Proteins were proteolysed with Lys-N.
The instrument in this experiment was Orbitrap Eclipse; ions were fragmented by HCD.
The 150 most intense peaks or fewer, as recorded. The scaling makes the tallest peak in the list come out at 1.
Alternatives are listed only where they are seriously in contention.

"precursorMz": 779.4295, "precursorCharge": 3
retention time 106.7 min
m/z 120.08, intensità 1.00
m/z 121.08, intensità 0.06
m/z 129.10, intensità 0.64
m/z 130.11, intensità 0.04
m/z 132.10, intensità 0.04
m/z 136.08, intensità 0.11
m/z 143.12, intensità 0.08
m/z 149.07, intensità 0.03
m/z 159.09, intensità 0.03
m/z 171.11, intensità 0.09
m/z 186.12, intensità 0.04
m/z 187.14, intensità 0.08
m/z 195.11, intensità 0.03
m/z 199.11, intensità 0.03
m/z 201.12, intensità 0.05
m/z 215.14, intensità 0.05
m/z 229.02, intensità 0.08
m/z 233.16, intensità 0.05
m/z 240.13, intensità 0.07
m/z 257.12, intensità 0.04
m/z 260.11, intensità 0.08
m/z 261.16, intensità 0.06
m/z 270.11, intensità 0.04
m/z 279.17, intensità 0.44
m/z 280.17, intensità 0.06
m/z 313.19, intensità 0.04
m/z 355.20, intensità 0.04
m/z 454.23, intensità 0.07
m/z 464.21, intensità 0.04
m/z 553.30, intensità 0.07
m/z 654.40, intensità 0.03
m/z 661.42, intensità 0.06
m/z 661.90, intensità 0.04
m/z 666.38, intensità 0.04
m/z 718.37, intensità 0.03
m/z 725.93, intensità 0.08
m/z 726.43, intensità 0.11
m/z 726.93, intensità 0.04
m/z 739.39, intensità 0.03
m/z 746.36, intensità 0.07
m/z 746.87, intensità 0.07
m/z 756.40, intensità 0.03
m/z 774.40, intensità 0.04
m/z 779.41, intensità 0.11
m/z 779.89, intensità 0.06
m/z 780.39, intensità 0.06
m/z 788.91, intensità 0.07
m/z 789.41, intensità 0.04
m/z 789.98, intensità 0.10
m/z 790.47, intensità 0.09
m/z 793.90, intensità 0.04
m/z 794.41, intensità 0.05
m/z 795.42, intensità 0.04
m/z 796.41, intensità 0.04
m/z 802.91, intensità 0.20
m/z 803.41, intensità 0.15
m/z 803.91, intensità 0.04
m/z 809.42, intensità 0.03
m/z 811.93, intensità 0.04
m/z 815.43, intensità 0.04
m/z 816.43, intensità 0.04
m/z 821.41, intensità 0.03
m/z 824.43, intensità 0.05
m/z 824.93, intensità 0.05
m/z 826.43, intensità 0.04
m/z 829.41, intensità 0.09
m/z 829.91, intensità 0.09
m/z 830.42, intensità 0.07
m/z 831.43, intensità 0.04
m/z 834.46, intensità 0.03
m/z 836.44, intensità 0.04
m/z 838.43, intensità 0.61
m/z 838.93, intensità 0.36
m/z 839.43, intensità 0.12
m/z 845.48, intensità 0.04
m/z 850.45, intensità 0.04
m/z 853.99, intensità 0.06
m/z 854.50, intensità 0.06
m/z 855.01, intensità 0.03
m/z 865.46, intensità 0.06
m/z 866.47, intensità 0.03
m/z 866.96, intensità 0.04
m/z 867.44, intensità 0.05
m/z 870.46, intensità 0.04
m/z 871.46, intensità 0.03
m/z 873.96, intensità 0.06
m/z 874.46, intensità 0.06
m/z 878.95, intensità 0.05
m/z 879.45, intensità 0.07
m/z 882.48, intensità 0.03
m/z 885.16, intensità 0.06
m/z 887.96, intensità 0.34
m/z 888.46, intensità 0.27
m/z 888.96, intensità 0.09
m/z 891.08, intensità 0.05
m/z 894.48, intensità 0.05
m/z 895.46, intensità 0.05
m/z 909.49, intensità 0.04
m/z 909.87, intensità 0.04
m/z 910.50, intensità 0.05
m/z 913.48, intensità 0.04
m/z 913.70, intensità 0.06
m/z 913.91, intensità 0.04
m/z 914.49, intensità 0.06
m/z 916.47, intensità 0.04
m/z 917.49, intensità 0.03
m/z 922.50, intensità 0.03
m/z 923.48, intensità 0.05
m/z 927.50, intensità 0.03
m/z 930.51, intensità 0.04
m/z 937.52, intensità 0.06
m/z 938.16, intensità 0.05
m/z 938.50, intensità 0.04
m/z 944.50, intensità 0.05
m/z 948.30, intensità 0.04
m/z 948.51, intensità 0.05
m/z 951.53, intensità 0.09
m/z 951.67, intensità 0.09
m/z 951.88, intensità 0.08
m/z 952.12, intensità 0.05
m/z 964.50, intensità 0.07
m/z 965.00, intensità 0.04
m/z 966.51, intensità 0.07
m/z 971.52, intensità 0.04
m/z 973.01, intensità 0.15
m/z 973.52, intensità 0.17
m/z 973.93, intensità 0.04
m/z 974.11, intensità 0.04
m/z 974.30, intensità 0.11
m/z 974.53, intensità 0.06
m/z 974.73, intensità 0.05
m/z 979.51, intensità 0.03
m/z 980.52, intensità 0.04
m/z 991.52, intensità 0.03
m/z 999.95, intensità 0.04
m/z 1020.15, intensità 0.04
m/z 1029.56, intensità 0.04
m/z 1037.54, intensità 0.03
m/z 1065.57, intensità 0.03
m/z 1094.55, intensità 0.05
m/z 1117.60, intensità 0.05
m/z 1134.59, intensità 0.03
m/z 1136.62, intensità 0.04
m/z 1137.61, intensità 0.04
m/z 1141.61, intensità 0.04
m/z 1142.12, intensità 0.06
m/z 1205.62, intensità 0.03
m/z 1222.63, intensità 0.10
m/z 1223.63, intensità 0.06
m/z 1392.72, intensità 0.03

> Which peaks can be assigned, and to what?
132.10,y1
279.17,y2
661.42,y6
464.21,b4
796.41,b7
867.44,b8
966.51,b9
1094.55,b10
1222.63,b11
746.36,b14++
802.91,b15++
838.43,b16++
887.96,b17++
944.50,b18++
973.01,b19++
1029.56,b20++
261.16,y2-H2O
793.90,b15-H2O++
829.41,b16-H2O++
878.95,b17-H2O++
879.45,b17-NH3++
964.50,b19-NH3++
143.12,AV-CO internal
171.11,AV internal
186.12,GK internal
257.12,QQ internal
270.11,PDG internal
454.23,PDGLA internal
553.30,PDGLAV internal
120.08,imm F
136.08,imm Y
121.08,imm F iso1
280.17,y2 iso1
746.87,b14++ iso1
794.41,b15-H2O++ iso1
803.41,b15++ iso1
803.91,b15++ iso2
829.91,b16-H2O++ iso1
838.93,b16++ iso1
839.43,b16++ iso2
888.46,b17++ iso1
888.96,b17++ iso2
965.00,b19-NH3++ iso1
973.52,b19++ iso1
1223.63,b11 iso1

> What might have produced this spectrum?
KYGDFGKAVQQPDGLAVLGIFL, probability 99%

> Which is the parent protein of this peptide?
Carbonic anhydrase 2 (CA2, P00918), residues 126 to 147.

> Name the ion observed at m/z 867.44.
It is b8 at m/z 867.44: the first 8 residues (KYGDFGKA), charge 1+.

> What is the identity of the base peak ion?
At m/z 120.08: imm F, corresponding to the immonium ion of phenylalanine.